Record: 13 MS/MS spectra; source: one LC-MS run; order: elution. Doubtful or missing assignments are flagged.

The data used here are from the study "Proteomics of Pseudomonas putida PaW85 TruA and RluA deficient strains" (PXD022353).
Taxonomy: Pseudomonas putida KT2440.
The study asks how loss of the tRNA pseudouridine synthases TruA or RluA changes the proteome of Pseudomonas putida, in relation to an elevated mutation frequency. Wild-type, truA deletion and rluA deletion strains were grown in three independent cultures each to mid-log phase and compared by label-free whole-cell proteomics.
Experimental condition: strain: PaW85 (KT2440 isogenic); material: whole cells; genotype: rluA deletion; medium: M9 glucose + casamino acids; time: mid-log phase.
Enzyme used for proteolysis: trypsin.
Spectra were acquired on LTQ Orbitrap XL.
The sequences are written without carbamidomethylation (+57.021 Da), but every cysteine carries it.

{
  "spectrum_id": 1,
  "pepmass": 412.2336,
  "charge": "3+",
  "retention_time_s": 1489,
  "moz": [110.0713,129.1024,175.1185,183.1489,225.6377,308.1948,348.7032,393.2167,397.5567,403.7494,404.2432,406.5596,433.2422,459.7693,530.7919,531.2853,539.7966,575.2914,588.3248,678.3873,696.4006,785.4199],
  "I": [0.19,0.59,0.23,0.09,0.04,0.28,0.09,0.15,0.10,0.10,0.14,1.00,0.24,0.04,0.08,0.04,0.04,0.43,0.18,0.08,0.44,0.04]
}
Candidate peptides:
1. RRHPLTNANR - 0.90
Modifications: none
Ion assignments: 110.0713 = imm. H, 175.1185 = y1, 225.6377 = b3^2, 393.2167 = y7^2, 406.5596 = precursor-NH3^3, 433.2422 = b3-NH3, 530.7919 = b9^2, 531.2853 = y9-NH3^2, 539.7966 = y9^2, 575.2914 = y5, 785.4199 = y7

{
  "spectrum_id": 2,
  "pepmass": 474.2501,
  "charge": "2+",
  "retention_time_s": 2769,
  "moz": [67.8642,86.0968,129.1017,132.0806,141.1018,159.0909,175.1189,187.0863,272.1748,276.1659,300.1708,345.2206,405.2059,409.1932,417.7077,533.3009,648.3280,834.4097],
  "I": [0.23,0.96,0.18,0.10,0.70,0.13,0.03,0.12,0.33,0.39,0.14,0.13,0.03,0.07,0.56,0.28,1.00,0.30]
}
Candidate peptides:
1. LWDKETR - 0.99
Modifications: none
Ion assignments: 86.0968 = imm. L/I, 159.0909 = imm. W, 175.1189 = y1, 272.1748 = a2, 276.1659 = y2, 300.1708 = b2, 405.2059 = y3, 409.1932 = y6-NH3^2, 417.7077 = y6^2, 533.3009 = y4, 648.3280 = y5, 834.4097 = y6

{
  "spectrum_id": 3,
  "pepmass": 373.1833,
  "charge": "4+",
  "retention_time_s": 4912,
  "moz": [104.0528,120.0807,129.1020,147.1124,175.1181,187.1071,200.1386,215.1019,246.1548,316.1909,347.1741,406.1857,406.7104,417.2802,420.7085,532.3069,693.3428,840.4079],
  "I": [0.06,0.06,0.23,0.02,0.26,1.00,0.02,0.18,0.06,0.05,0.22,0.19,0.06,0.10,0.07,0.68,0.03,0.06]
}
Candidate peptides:
1. GLHRNDFIMCAR - 0.90
Modifications: only the fixed ones
Ion assignments: 104.0528 = imm. M, 120.0807 = imm. F, 175.1181 = y1, 246.1548 = y2, 347.1741 = b6^2, 406.1857 = y3, 420.7085 = b7^2, 693.3428 = b6, 840.4079 = b7

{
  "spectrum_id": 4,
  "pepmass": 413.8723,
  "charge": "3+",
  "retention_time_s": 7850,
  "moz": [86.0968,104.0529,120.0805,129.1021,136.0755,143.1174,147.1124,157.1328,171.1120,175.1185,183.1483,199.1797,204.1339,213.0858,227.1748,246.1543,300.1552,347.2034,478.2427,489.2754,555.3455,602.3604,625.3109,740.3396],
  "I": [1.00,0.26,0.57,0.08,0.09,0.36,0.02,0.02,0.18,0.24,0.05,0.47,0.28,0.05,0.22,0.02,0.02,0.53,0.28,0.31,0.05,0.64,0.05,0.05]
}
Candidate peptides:
1. AVETVDFMTAR - 0.99
Modifications: none
Ion assignments: 104.0529 = imm. M, 120.0805 = imm. F, 143.1174 = a2, 171.1120 = b2, 175.1185 = y1, 246.1543 = y2, 300.1552 = b3, 347.2034 = y3, 478.2427 = y4, 625.3109 = y5, 740.3396 = y6

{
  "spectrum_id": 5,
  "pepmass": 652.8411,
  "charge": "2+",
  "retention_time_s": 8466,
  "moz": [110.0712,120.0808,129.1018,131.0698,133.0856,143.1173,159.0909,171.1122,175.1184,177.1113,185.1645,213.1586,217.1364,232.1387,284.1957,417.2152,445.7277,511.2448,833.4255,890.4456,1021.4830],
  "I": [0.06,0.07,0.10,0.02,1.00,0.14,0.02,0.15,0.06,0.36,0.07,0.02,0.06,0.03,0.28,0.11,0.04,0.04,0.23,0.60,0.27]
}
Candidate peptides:
1. GIIMGPNNYLGR - 0.99
Modifications: none
Ion assignments: 143.1173 = a2, 171.1122 = b2, 175.1184 = y1, 232.1387 = y2, 284.1957 = b3, 417.2152 = y7^2, 445.7277 = y8^2, 511.2448 = y9^2, 833.4255 = y7, 890.4456 = y8, 1021.4830 = y9

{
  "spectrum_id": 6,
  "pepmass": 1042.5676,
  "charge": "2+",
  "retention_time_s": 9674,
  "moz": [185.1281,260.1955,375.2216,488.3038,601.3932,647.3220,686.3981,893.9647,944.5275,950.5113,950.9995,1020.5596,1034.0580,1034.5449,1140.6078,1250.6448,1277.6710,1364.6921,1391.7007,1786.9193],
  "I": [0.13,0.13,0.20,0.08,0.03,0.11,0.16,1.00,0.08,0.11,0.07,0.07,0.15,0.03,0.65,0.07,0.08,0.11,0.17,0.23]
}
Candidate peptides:
1. AIIPANINHPEVEPMIIGR - 0.90
Modifications: none
Ion assignments: 185.1281 = b2, 647.3220 = int PANINH, 686.3981 = y6, 893.9647 = y16^2, 944.5275 = b9, 950.5113 = y17^2, 1034.0580 = precursor-NH3^2, 1140.6078 = y10, 1277.6710 = y11, 1391.7007 = y12, 1786.9193 = y16

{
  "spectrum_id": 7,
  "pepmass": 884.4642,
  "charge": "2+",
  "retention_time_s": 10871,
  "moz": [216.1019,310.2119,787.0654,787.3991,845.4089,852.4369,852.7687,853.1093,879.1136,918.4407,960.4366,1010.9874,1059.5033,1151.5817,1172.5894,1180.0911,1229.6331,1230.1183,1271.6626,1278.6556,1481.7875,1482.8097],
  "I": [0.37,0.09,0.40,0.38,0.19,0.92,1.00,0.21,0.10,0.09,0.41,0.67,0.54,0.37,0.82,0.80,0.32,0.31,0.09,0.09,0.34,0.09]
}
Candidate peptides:
1. SQAPLVLVDGSSYLYR - 0.90
Modifications: none
Ion assignments: 310.2119 = int PLV, 845.4089 = y7, 960.4366 = y8, 1059.5033 = y9, 1172.5894 = y10, 1271.6626 = y11, 1481.7875 = y13

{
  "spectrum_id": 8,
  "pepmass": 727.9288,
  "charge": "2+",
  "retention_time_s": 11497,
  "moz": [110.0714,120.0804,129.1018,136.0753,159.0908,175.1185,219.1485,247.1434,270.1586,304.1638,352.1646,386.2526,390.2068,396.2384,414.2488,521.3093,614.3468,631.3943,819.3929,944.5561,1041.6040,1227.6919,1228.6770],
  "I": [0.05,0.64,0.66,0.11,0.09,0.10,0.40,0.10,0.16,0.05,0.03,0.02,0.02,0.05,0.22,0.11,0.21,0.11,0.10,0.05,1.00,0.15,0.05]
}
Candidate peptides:
1. KVWPAELPLFVR - 0.90
Modifications: none
Ion assignments: 120.0804 = imm. F, 159.0908 = imm. W, 175.1185 = y1, 219.1485 = int FV-CO, 247.1434 = int FV, 386.2526 = a3, 396.2384 = b3-H2O, 414.2488 = b3, 521.3093 = y9^2, 614.3468 = y10^2, 631.3943 = y5, 944.5561 = y8, 1041.6040 = y9, 1227.6919 = y10

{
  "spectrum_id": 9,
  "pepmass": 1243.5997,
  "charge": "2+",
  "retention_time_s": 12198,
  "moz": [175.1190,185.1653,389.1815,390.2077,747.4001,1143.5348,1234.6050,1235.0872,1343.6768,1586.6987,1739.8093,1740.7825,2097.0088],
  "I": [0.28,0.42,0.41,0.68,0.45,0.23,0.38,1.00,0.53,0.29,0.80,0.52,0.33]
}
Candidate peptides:
1. GIFLCRPQEIEWFYQEGASR - 0.60
2. something else - 0.40
Ion assignments: 175.1190 = y1, 390.2077 = y4, 747.4001 = b6, 1143.5348 = y9, 1234.6050 = precursor-H2O^2, 1235.0872 = precursor-NH3^2, 1343.6768 = b11, 1739.8093 = y14, 2097.0088 = b16

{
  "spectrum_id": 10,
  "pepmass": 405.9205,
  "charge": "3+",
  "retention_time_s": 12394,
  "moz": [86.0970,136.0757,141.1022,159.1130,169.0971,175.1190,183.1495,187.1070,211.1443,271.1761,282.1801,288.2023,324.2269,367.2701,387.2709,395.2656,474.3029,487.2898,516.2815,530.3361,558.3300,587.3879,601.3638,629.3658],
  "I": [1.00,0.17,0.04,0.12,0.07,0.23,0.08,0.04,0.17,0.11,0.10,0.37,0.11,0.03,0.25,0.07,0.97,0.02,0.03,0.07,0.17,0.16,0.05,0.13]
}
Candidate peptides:
1. APLIYALSVIR - 0.99
Modifications: none
Ion assignments: 86.0970 = imm. L/I, 136.0757 = imm. Y, 141.1022 = a2, 159.1130 = int SV-CO, 169.0971 = b2, 175.1190 = y1, 183.1495 = int PL-CO, 187.1070 = int SV, 211.1443 = int PL, 271.1761 = y2-NH3, 282.1801 = b3, 288.2023 = y2, 324.2269 = int PLI, 367.2701 = a4, 387.2709 = y3, 395.2656 = b4, 474.3029 = y4, 487.2898 = int PLIY, 530.3361 = a5, 558.3300 = b5, 587.3879 = y5, 629.3658 = b6

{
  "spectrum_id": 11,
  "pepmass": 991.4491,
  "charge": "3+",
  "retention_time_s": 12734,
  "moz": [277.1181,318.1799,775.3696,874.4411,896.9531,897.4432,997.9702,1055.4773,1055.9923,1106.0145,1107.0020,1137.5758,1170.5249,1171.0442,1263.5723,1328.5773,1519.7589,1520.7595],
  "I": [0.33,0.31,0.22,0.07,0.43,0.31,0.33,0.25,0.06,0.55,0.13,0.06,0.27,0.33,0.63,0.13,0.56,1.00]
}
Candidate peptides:
1. GLFEGEETDSDGPVEFEFLVADRDGNK - 0.90
Modifications: none
Ion assignments: 277.1181 = int FE, 318.1799 = b3, 775.3696 = y7, 874.4411 = y8, 896.9531 = y16^2, 997.9702 = y18^2, 1055.4773 = y19^2, 1106.0145 = y20^2, 1170.5249 = y21^2, 1263.5723 = y23^2

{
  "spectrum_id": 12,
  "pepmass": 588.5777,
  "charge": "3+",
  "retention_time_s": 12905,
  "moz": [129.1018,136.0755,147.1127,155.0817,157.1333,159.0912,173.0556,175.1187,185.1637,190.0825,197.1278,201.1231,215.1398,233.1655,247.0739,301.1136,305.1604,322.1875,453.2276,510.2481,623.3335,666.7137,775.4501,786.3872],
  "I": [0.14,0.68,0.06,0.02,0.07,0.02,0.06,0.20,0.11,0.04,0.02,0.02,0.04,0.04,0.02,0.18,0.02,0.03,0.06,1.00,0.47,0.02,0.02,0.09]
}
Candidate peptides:
1. DGQMADMDNYLGMFR - 0.99
Modifications: none
Ion assignments: 136.0755 = imm. Y, 173.0556 = b2, 175.1187 = y1, 247.0739 = int DM, 301.1136 = b3, 305.1604 = y2-NH3, 322.1875 = y2, 453.2276 = y3, 510.2481 = y4, 623.3335 = y5

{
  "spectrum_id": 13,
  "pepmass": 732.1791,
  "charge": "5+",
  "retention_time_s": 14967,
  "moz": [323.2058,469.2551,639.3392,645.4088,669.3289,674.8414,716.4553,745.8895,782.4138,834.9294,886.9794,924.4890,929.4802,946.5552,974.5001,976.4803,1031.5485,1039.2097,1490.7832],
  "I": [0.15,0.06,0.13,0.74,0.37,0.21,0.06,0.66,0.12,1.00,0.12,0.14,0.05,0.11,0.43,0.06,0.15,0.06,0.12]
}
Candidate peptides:
1. STSGPILERPGDLAAMLTNLEPHDVLFIDEIHR - 0.60
2. something else - 0.40
Ion assignments: 669.3289 = y5, 745.8895 = y12^2, 782.4138 = y6, 929.4802 = y7, 974.5001 = y16^2, 1490.7832 = y12